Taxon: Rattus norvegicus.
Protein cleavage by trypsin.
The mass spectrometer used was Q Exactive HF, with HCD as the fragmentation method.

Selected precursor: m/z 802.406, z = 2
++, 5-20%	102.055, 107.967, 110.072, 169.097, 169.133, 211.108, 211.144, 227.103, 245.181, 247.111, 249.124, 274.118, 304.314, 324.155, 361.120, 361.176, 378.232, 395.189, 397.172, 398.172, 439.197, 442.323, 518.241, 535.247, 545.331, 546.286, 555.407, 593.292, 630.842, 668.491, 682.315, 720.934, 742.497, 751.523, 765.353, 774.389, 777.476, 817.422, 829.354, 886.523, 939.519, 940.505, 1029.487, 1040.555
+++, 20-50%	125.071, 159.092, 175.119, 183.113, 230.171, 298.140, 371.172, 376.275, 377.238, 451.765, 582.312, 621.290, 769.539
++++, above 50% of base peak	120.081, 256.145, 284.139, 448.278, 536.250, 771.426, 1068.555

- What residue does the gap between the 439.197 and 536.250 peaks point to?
  Here the gap is 97.053, a match for proline (P) with its residue mass of 97.053.

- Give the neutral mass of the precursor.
  1602.797 Da, where the mass equals 2 times (m/z − 1.00728).

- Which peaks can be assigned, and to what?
  - 771.426: b5
- 448.278: b2
- 120.081: Imm-F
- 1068.555: b8
- 536.250: y4
- 621.290: int. PPEPAE
- 230.171: tag ion
- 159.092: Imm-W
- 371.172: int. PWS
- 298.140: int. EPA
- 377.238: b1
- 939.519: b7
- 545.331: b3
- 324.155: int. PPE
- 518.241: y4-18
- 439.197: y3
- 102.055: Imm-E

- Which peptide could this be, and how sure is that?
  (+229.16)-FAPPEPAEPWSF (0.99)

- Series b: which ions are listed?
  b1, b2, b3, b5, b7 and b8.

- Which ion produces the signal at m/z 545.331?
  What appears at m/z 545.331 is b3, namely the first 3 residues (FAP), charge 1+.